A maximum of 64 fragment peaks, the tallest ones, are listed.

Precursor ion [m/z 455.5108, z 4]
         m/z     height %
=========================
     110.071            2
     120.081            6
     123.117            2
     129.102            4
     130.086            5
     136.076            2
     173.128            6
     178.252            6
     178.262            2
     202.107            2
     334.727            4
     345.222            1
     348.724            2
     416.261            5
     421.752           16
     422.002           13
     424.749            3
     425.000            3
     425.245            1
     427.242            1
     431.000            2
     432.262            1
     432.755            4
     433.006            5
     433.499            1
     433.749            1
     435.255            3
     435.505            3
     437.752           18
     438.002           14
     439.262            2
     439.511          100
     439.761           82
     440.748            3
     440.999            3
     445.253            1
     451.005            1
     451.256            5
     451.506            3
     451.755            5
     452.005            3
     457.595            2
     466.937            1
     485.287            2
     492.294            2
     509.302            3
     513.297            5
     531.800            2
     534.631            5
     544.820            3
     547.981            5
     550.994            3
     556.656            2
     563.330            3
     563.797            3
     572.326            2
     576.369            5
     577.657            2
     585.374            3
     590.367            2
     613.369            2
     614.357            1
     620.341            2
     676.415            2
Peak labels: y4+ (416.26), y5+ +F (563.33), y6+ +L (676.42), y9++ +NAR (509.30), y10++ +A (544.82), y12+++ +AR (439.26), y11-NH3++ (614.36), b10-NH3++ (563.80), b11-NH3++ (620.34), a2+ (173.13), parent-CH4SO++++ (439.51), parent-H2O++++ (451.01), parent-NH3++++ (451.26), imm F (120.08), parent-CH4SO++++ isotope (439.76), parent-NH3++++ isotope (451.51), parent-NH3++++ 2nd isotope (451.76), parent-NH3++++ 3rd isotope (452.01)
Best hit: SLRM[Oxidation]ARANARLFGIRA [90%]
Molecular formula: C77H135N29O20S | Calculated mass: 1818.0159 Da | Cleavages seen: 6 of 15 | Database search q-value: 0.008 | Source protein: Large ribosomal subunit protein eL13 (RPL13, P26373) | Taxon: Homo sapiens | Neutral mass: 1818.014 Da | Residues the ladder does not order: S1-M4, A5-R6, N8-R10, G13-A16

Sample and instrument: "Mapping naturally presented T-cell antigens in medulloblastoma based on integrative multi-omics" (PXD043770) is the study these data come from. Biological source: Homo sapiens. Experimental condition: material: brain tumor tissue; clinical group: medulloblastoma; extract: HLA class II immunoprecipitation (Tü39 and L243). No protease was used to prepare these peptides. Tandem mass spectra were obtained on Orbitrap Fusion Lumos by means of HCD fragmentation.